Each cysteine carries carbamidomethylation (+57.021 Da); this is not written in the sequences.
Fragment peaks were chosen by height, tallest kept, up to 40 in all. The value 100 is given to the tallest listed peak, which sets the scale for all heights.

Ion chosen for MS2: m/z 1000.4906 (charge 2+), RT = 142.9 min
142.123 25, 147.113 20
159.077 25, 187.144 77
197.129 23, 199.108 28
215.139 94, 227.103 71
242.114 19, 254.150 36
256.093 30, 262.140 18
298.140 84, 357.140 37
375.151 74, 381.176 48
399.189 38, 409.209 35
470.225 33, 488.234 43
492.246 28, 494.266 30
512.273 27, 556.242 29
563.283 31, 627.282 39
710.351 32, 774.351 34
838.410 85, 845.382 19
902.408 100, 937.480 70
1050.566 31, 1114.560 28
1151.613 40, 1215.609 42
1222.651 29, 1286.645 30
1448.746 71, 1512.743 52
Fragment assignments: y1 +K 147.113, y2 +D 262.140, y3 +F 409.209, y4 +M(+15.99) 556.242, y5 +A 627.282, y6 +F 774.351, y7 +A 845.382, y8 +G 902.408, y10 +IV 1114.560, y11 +T 1215.609, y12 +A 1286.645, y14 +PE 1512.743, b2 +LT 215.139, b5 +GTD 488.234, y4-CH4SO 492.246, y5-CH4SO 563.283, y6-CH4SO 710.351, y8-CH4SO 838.410, y9-CH4SO 937.480, y10-CH4SO 1050.566, y11-CH4SO 1151.613, y12-CH4SO 1222.651, y14-CH4SO 1448.746, b2-H2O 197.129, b3-H2O 254.150, b5-H2O 470.225, a2 187.144, TG internal 159.077, PE-CO internal 199.108, PE internal 227.103, PEA internal 298.140, TGTD internal 375.151, PEAT internal 399.189, PEATI internal 512.273
Best hit: LTGTDPEATIVGAFAM(+15.99)FDK
How sure: very strong, 99%
Modified residues: oxidation on M16; Formula: C89H138N20O30S; Calculated monoisotopic mass: 1998.9608 Da; Precursor mass error: +2.9 ppm; Intensity explained: 89%; Backbone bonds with an ion: 13 of 18; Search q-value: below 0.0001; Precursor neutral mass: 1998.967 Da

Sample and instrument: Species in the dataset: Caenorhabditis elegans and Homo sapiens. Enzymatic digestion was performed using trypsin. Instrument used: Q Exactive HF. Fragmentation used: HCD.